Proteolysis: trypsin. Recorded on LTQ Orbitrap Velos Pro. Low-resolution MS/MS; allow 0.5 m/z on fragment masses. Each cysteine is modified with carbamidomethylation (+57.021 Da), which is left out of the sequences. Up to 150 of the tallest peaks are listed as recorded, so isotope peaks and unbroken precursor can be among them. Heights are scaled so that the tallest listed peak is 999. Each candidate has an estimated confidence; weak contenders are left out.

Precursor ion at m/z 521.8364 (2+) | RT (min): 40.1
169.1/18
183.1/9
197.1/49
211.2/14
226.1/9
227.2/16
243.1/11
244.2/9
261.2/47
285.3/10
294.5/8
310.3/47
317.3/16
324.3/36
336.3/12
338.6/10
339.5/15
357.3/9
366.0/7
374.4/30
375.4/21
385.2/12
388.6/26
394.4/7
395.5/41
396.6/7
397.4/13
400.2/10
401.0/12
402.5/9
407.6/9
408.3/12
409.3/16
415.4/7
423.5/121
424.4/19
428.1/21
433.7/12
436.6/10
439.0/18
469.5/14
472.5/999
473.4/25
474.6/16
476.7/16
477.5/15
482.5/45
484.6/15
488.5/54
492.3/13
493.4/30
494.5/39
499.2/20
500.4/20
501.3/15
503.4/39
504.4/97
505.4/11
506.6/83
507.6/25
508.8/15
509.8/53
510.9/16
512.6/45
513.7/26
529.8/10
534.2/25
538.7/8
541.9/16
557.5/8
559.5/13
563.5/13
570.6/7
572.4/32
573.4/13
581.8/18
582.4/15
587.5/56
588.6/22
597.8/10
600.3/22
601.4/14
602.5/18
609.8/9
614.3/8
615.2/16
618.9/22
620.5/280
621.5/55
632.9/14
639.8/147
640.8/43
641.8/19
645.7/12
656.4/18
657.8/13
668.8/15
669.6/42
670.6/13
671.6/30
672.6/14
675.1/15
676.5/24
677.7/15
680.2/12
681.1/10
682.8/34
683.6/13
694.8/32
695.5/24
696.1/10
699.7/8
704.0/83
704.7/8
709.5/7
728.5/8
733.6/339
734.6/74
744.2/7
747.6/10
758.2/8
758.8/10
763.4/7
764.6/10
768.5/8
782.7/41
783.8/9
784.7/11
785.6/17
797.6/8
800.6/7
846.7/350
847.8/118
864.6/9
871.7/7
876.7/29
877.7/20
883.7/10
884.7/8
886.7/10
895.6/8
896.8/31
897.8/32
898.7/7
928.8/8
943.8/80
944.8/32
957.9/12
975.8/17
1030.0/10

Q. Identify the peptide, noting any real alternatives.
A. VPIIVFINK
Confidence: 99%
Next best: nothing close

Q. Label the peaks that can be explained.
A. 472.5 y8(2+), 846.7 y7, 733.6 y6, 620.5 y5, 423.5 b4, 847.8 y7+i, 504.4 y4-17, 943.8 y8, 734.6 y6+i, 621.5 y5+i, 310.3 b3, 669.6 b6, 782.7 b7, 503.4 y4-18, 494.5 a5, 944.8 y8+i, 896.8 b8, 374.4 y3, 424.4 b4+i, 670.6 b6+i, 505.4 y4-17+i, 783.8 b7+i

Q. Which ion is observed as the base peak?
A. The ion y8(2+) accounts for m/z 472.5: the last 8 residues (PIIVFINK), charge 2+.

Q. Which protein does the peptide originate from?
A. Translation initiation factor IF-2 (infB, Q6MTQ0, Mycoplasma mycoides), residues 222 to 230.

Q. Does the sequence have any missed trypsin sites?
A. Zero missed sites.

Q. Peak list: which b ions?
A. b3, b4, b6, b7 and b8.